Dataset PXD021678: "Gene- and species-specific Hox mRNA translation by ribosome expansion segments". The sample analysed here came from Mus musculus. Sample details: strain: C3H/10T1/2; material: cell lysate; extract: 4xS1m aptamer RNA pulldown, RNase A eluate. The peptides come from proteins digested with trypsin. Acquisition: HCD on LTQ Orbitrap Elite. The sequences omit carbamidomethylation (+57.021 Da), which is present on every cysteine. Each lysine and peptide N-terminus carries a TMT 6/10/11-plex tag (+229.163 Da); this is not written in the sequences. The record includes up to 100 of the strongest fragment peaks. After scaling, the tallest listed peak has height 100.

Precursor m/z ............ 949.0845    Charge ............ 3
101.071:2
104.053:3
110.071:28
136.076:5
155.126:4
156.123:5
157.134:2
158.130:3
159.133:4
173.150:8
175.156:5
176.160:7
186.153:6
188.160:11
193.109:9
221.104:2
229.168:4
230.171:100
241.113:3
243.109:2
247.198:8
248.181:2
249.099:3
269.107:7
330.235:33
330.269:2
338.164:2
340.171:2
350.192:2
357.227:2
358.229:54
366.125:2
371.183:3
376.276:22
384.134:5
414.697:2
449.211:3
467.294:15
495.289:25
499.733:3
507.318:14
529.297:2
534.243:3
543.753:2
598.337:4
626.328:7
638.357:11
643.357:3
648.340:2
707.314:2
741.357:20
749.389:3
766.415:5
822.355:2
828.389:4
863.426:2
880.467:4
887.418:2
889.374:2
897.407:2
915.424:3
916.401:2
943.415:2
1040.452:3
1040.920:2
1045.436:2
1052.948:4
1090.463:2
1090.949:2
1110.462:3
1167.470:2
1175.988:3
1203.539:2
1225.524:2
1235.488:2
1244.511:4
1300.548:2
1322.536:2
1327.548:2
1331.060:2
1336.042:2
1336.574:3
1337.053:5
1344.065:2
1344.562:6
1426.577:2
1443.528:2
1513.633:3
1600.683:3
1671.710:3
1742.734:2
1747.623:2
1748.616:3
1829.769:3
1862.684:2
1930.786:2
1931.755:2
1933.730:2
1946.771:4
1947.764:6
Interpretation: no confident match
Measured neutral mass: 2844.232 Da